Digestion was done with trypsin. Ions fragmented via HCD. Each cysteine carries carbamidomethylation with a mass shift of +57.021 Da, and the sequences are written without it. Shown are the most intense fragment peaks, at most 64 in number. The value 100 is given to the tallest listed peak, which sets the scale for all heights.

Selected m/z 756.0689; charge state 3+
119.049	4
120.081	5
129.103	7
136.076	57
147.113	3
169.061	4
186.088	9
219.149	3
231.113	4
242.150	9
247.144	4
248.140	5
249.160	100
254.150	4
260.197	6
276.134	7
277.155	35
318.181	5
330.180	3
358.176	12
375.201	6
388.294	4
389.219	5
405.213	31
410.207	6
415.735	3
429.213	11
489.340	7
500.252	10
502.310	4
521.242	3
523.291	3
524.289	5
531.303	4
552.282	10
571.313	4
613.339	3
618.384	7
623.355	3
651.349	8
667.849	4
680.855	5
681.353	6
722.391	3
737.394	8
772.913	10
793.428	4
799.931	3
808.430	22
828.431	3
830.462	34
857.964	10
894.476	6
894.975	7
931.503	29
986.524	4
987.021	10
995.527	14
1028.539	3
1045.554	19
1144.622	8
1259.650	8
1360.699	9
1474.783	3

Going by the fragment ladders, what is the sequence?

Since the precursor at m/z 756.0689 has charge 3+, its neutral mass is 2265.185 Da.

Take water plus a proton (19.018) as the start and read the y series from the C-terminus:
y1 147.113: +128.095 = K
y2 260.197: +113.084 = L/I
y3 388.294: +128.097 = K
y4 489.340: +101.046 = T
y5 618.384: +129.044 = E
y7 830.462: +212.078 = a gap that fits D + P (order open)
y8 931.503: +101.041 = T
y9 1045.554: +114.051 = N
y10 1144.622: +99.068 = V
y11 1259.650: +115.028 = D
y12 1360.699: +101.049 = T
Between the last y ion and the whole peptide (MH+): 905.49 = unidentified residues

b ladder from the N-terminus, baseline proton = 1.007:
b2 277.155: +276.148 = a gap that fits L/I + Y (order open)
b3 405.213: +128.058 = Q
b4 552.282: +147.069 = F
b5 651.349: +99.067 = V
b6 722.391: +71.042 = A
b7 793.428: +71.037 = A

Across the two ladders, b 793.428 to the complement of y 1360.699: 113.07 = L/I

From these steps alone: [276.148 Da]QFVAALTDVNT[212.078 Da]ETKLK. L stands for leucine or isoleucine, which have the same mass.

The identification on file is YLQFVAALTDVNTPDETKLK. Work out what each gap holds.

Gap 276.148 -> YL (276.147)
Gap 212.078 -> PD (212.080)
Peptide mass: 2265.189 Da (calculated).

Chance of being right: 99%
Peak assignments: 147.113 [y1]; 260.197 [y2]; 388.294 [y3]; 489.340 [y4]; 618.384 [y5]; 830.462 [y7]; 415.735 [y7^2]; 931.503 [y8]; 1045.554 [y9]; 1144.622 [y10]; 1259.650 [y11]; 1360.699 [y12]; 680.855 [y12^2]; 737.394 [y13^2]; 772.913 [y14^2]; 808.430 [y15^2]; 857.964 [y16^2]; 995.527 [y18^2]; 277.155 [b2]; 405.213 [b3]; 552.282 [b4]; 651.349 [b5]; 722.391 [b6]; 793.428 [b7]; 129.103 [y1-H2O]; 986.524 [y18-H2O^2]; 987.021 [y18-NH3^2]; 249.160 [a2]; 524.289 [a4]; 623.355 [a5]; 219.149 [int. FV-CO]; 242.150 [int. LQ]; 247.144 [int. FV]; 248.140 [int. QF-CO]; 276.134 [int. QF]; 318.181 [int. FVA]; 375.201 [int. QFV]; 389.219 [int. LQF]; 120.081 [imm F]; 136.076 [imm Y]; 681.353 [y12^2 13C]